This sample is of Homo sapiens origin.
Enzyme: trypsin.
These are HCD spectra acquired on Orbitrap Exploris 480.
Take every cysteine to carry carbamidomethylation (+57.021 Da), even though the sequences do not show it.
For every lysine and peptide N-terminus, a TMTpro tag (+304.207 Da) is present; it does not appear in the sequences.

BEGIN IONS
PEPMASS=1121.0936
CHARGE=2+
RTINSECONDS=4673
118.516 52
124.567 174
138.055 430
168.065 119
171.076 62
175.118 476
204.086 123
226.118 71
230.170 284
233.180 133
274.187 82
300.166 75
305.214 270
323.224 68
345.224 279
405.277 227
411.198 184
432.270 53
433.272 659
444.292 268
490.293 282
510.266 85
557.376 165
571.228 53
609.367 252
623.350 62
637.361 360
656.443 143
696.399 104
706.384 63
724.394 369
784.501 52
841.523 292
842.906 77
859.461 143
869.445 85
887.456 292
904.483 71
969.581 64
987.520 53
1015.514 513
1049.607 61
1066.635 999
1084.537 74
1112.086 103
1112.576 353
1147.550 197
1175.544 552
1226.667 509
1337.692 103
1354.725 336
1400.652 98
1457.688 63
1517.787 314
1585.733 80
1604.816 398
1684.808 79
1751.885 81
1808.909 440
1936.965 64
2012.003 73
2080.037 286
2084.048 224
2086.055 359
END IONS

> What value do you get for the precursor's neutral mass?
Neutral mass: 2240.173 Da; formula: (m/z − 1.00728) × 2.

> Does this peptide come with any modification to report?
No, nothing to report.

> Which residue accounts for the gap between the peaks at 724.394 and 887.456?
Here the gap is 163.062, a match for tyrosine (Y) with its residue mass of 163.063.

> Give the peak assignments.
175.118 [y1] | 226.118 [internal-PQ] | 274.187 [y2] | 305.214 [cleaved tag] | 345.224 [y3] | 405.277 [a1] | 411.198 [internal-PQGQ] | 433.272 [b1] | 444.292 [y4] | 490.293 [b2] | 510.266 [internal-PQGQV] | 557.376 [y5] | 609.367 [a3] | 623.350 [internal-PQGQVI] | 637.361 [b3] | 656.443 [y6] | 696.399 [a4] | 706.384 [b4-18] | 724.394 [b4] | 784.501 [y7] | 841.523 [y8] | 859.461 [a5] | 869.445 [b5-18] | 887.456 [b5] | 969.581 [y9] | 987.520 [a6] | 1015.514 [b6] | 1049.607 [y10-17] | 1066.635 [y10] | 1112.086 [p-18^2] | 1112.576 [p-17^2] | 1147.550 [a7] | 1175.544 [b7] | 1226.667 [y11] | 1337.692 [y12-17] | 1354.725 [y12] | 1400.652 [b9] | 1457.688 [b10] | 1517.787 [y13] | 1585.733 [b11] | 1604.816 [y14] | 1684.808 [b12] | 1751.885 [y15] | 1808.909 [y16]

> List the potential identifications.
* QGFSYQCPQGQVIVAVR [0.99]